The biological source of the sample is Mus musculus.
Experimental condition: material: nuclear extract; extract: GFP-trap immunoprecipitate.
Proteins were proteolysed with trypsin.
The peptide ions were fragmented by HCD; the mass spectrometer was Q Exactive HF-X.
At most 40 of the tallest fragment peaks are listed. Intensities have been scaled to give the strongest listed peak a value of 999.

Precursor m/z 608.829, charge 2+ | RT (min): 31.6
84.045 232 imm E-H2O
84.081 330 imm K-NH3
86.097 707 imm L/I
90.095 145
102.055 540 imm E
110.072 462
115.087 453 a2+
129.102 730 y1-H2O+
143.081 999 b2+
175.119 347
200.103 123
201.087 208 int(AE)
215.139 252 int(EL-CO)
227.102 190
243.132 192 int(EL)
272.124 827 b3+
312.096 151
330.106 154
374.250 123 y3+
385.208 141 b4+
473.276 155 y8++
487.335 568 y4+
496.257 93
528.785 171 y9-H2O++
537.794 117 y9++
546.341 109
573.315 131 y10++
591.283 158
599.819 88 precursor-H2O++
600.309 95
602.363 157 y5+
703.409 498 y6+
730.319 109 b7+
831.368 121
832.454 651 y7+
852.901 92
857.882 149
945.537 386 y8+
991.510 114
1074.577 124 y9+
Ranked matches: {"AAELETDIRAK": "firm, 99%"}
PTMs: none
Elemental formula: C51H89N15O19
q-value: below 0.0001
Taxon: Mus musculus
Precursor neutral mass: 1215.643 Da